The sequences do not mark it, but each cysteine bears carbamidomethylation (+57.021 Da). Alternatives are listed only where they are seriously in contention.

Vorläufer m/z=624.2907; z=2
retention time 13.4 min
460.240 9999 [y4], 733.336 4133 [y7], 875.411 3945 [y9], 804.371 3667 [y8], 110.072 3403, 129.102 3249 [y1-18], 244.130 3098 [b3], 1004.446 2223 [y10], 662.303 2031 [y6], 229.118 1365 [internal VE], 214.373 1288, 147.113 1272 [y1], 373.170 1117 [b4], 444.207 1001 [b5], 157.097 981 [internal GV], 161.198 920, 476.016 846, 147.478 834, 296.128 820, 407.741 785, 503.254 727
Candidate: SGVEAAASDPSEK, 0.99
Mods: none | Theoretical neutral mass: 1246.5677 Da | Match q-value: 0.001 | Source protein: FK506-binding protein 15 (FKBP15, Q5T1M5) | Neutral mass: 1246.567 Da | Cleavage: one end was not made by the enzyme | Stretches of unproven order: S1-V3, S8-D9, P10-E12

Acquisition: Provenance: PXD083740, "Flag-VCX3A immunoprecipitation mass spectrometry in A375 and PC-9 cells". The sample comes from Homo sapiens. Sample conditions: material: nuclear extract; genotype: doxycycline-inducible 3xFlag-VCX3A; extract: anti-Flag immunoprecipitate. Cleavage enzyme: trypsin. The mass spectrometer used was Q Exactive HF, with HCD as the fragmentation method.